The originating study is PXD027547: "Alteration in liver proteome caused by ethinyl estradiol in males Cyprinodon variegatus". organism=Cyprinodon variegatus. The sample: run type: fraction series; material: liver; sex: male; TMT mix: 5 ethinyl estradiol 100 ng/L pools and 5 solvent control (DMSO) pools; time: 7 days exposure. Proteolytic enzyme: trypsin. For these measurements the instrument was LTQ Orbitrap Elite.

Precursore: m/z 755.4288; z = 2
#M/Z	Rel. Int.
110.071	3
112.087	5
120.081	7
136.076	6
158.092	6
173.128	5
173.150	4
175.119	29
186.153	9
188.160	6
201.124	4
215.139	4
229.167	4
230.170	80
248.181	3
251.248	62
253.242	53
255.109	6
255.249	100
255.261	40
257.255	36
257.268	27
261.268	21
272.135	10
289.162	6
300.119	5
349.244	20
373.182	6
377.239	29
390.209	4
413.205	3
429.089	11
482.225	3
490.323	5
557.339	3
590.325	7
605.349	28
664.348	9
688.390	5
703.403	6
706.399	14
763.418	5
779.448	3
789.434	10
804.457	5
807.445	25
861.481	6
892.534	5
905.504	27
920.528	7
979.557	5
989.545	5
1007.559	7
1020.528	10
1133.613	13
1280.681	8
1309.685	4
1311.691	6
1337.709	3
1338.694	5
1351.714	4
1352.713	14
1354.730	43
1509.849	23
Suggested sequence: (tmt)-FIDTTLSITNR
Chance of being right: 99%
Monoisotopic mass: 1508.8401 Da
Precursor mass error: +1.9 ppm
Bonds covered: 10 of 10
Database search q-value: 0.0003
Protein's organism: Cyprinodon variegatus
Observed mass: 1508.843 Da
Stretches of unproven order: none
Marked peaks:
  112.087 imm. R-17
  120.081 imm. F
  158.092 y1-17
  175.119 y1
  230.170 whole tag
  272.135 y2-17
  289.162 y2
  349.244 a1
  373.182 y3-17
  377.239 b1
  390.209 y3
  490.323 b2
  590.325 y5
  605.349 b3
  688.390 b4-18
  703.403 y6
  706.399 b4
  779.448 a5
  789.434 b5-18
  804.457 y7
  807.445 b5
  892.534 a6
  905.504 y8
  920.528 b6
  989.545 b7-18
  1007.559 b7
  1020.528 y9
  1133.613 y10
  1509.849 prec